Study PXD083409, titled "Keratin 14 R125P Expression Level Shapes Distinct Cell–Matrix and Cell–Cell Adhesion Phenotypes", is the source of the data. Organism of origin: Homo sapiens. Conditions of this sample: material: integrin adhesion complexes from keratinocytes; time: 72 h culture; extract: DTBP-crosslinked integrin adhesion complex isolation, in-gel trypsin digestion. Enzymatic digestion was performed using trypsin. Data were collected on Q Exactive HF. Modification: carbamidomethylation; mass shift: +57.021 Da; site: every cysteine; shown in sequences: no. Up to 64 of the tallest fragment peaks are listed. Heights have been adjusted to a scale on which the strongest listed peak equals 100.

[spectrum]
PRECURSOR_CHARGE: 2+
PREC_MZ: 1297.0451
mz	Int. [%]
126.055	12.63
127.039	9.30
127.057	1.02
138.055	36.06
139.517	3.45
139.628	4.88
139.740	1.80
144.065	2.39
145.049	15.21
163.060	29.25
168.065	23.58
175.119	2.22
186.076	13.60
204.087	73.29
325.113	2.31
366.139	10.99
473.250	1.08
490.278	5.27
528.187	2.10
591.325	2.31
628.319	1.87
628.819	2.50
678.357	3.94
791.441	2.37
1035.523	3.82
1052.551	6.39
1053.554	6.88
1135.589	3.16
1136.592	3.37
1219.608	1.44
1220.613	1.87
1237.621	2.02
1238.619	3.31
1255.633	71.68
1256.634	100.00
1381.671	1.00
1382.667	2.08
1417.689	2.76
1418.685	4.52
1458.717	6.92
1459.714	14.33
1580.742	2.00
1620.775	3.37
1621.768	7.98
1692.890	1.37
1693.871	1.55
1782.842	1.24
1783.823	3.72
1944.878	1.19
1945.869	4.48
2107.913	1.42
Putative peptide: FN[+1540.5285]ISTPAFR, probability 0.90
Mods: an N-glycan of composition HexNAc2Hex7 on N2 | Precursor mass error: +0.8 ppm | Explained intensity: 72% | Bonds covered: 5 of 8 | Organism: Homo sapiens | Neutral mass: 2592.076 Da
Explained peaks:
- 175.119: y1
- 490.278: y4
- 591.325: y5
- 678.357: y6
- 791.441: y7
- 473.250: y4-NH3
- 138.055: ox HexNAc fragment
- 144.065: ox HexNAc fragment
- 168.065: ox HexNAc-2H2O
- 186.076: ox HexNAc-H2O
- 204.087: ox HexNAc
- 366.139: ox HexHexNAc
- 528.187: ox Hex2HexNAc
- 628.319: Y1²⁺
- 1052.551: Y0
- 1255.633: Y1
- 1458.717: Y2
- 1620.775: Y3
- 1944.878: Y5
- 628.819: Y1²⁺ 13C
- 1053.554: Y0 13C
- 1256.634: Y1 13C